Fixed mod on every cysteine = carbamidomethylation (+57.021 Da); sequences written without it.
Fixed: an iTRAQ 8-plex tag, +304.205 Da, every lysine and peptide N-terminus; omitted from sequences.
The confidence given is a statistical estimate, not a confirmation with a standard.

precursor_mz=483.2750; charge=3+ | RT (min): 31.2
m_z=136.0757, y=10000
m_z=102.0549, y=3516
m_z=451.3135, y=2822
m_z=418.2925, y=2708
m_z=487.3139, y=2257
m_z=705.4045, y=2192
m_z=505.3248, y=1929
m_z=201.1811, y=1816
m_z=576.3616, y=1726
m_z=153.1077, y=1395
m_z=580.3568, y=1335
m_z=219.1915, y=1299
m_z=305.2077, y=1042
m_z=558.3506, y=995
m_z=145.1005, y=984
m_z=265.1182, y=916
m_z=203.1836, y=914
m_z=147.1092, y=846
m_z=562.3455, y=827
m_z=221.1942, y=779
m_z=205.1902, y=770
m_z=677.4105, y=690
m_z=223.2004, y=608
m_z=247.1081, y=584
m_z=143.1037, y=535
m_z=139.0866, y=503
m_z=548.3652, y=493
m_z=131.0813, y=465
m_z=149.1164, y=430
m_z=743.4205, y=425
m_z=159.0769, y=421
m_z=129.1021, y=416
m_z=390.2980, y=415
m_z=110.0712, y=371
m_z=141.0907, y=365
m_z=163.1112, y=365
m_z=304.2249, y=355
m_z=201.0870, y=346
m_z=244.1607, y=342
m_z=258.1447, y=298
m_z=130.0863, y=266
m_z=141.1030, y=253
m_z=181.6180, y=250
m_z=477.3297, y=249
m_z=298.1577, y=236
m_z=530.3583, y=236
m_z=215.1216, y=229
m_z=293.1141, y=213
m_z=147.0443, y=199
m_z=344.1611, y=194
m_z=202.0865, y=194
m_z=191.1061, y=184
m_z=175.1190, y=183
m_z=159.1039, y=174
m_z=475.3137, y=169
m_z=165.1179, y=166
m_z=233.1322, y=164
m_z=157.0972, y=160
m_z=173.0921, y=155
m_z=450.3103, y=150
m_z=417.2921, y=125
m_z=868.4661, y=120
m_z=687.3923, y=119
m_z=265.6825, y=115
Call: LSAEYEK
Match probability: 0.99
Other candidates: none in contention
PTMs: only the fixed ones | Elemental formula: C51[13C]14H106N14[15N]2O20 | Theoretical neutral mass: 1446.8180 Da | Explained intensity: 65% | Measured neutral mass: 1446.803 Da
Fragment ions:
- 136.0757: immonium Y
- 102.0549: immonium E
- 451.3135: y1
- 418.2925: b1
- 487.3139: b2-H2O
- 705.4045: b4
- 505.3248: b2
- 576.3616: b3
- 580.3568: y2
- 305.2077: tag ion
- 558.3506: b3-H2O
- 562.3455: y2-H2O
- 677.4105: a4
- 548.3652: a3
- 131.0813: int. SA-CO
- 743.4205: y3
- 159.0769: int. SA
- 390.2980: a1
- 201.0870: int. AE
- 477.3297: a2
- 173.0921: int. AE-CO
- 868.4661: b5
- 687.3923: b4-H2O

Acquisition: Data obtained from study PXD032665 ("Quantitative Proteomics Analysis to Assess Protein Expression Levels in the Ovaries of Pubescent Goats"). The sample was obtained from Capra hircus. Experimental condition: strain: Anhui white goat; material: ovary; itraq mix: prepubertal and pubertal ovaries. The enzyme used for digestion was trypsin. Acquisition instrument: Q Exactive HF.